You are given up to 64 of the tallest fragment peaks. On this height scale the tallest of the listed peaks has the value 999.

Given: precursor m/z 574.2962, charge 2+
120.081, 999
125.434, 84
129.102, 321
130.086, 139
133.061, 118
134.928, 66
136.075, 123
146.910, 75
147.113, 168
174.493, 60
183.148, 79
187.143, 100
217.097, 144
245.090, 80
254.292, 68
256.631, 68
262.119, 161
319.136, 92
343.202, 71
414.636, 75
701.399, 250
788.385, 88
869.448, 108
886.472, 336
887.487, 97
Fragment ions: 133.061 y1; 343.202 y3; 701.399 y6; 886.472 y8; 262.119 b2; 319.136 b3; 869.448 y8-NH3; 245.090 b2-NH3; 120.081 Imm-F
Best hit: FNGQTTRPIN 0.99
Elemental formula: C49H78N16O16
Precursor mass error: -0.3 ppm
Share of listed intensity explained: 56%
Cleavages seen: 5 of 9
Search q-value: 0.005

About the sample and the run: Sample details: organism: Plasmodium falciparum. Protein digestion was performed with trypsin. The fragmentation method was HCD.